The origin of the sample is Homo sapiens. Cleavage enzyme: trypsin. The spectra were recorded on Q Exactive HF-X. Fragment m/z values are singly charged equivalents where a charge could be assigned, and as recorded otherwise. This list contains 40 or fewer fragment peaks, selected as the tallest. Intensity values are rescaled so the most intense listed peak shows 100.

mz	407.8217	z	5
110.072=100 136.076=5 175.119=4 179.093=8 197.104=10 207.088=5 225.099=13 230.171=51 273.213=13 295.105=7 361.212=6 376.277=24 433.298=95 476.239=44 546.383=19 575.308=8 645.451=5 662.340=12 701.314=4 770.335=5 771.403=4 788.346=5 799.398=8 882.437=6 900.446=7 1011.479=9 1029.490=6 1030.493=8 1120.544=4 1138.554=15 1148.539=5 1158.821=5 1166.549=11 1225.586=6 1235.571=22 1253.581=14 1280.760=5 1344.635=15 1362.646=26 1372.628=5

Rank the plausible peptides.
* (+229.16)-MDVSHTEHSHVIGK(+229.16) [99%]

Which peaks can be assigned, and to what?
110.072	H immonium
197.104	int. SH-CO
207.088	int. SH-H2O
225.099	int. SH
230.171	tag ion
361.212	b1
376.277	y1
433.298	y2
476.239	b2
546.383	y3
575.308	b3
645.451	y4
662.340	b4
771.403	a5
799.398	b5
882.437	b6-H2O
900.446	b6
1011.479	b7-H2O
1029.490	b7
1030.493	b7 isotope
1138.554	a8
1148.539	b8-H2O
1166.549	b8
1225.586	a9
1235.571	b9-H2O
1253.581	b9
1372.628	b10-H2O

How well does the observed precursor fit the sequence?
Against the calculated m/z of 407.8217, the error is -0.1 ppm.

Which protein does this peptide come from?
Protein bicaudal C homolog 1 (BICC1, Q9H694), residues 137 to 150.